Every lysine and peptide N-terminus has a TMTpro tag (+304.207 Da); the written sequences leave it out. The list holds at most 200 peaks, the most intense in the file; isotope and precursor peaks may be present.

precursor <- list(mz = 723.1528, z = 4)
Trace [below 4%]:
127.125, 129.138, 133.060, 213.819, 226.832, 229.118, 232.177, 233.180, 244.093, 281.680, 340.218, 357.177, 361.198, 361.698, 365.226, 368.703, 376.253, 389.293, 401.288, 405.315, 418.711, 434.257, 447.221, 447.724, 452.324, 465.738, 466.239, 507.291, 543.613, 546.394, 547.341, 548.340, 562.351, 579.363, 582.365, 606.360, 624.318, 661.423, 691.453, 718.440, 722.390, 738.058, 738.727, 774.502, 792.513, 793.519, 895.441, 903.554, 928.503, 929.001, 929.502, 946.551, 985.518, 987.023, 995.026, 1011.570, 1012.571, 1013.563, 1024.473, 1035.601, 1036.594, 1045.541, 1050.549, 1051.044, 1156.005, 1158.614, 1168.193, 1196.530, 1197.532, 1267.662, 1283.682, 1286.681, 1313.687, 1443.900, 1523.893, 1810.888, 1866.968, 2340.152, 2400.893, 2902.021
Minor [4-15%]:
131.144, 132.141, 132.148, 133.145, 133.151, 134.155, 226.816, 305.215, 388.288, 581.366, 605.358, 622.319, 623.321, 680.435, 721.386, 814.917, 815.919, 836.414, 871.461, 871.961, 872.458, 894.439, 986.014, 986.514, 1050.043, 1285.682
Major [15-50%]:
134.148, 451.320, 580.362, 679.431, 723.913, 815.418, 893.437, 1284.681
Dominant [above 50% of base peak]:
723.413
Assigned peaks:
* 451.32 = y1
* 580.36 = y2
* 679.43 = y3
* 340.22 = y3^2
* 792.51 = y4
* 1035.60 = y6
* 376.25 = b1
* 507.29 = b2
* 622.32 = b3
* 721.39 = b4
* 836.41 = b5
* 893.44 = b6
* 1024.47 = b7
* 1196.53 = b9
* 814.92 = b10^2
* 871.46 = b11^2
* 985.52 = b13^2
* 562.35 = y2-H2O
* 281.68 = y2-H2O^2
* 661.42 = y3-H2O
* 774.50 = y4-H2O
* 903.55 = y5-NH3
* 229.12 = internal-ID
* 244.09 = internal-DQ
* 357.18 = internal-IDQ
* 546.39 = internal-KI
* 548.34 = internal-DK
* 605.36 = internal-GDK
* 718.44 = internal-GDKI
* 305.22 = tag ion
* 127.13 = reporter
* 129.14 = reporter
* 131.14 = reporter
* 132.14 = reporter
* 132.15 = reporter
* 133.15 = reporter
* 133.15 = reporter
* 134.15 = reporter
* 134.16 = reporter
* 452.32 = y1 13C
* 581.37 = y2 13C
* 582.37 = y2 13C2
* 606.36 = internal-GDK 13C
* 623.32 = b3 13C
* 680.44 = y3 13C
* 722.39 = b4 13C
* 793.52 = y4 13C
* 815.42 = b10^2 13C
* 815.92 = b10^2 13C2
* 871.96 = b11^2 13C
* 872.46 = b11^2 13C2
* 894.44 = b6 13C
* 895.44 = b6 13C2
* 986.01 = b13^2 13C
* 986.51 = b13^2 13C2
* 987.02 = b13^2 13C3
* 1197.53 = b9 13C
Best hit: AMDVDGMGDKIIDQLVEK - 99%
PTMs: only the fixed ones
Elemental formula: C107[13C]21H216N24[15N]6O39S2
Precursor mass error: +0.4 ppm
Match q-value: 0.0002
Precursor neutral mass: 2888.582 Da

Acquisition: Cleavage enzyme: trypsin. Mass spectrometer: Orbitrap Fusion Lumos.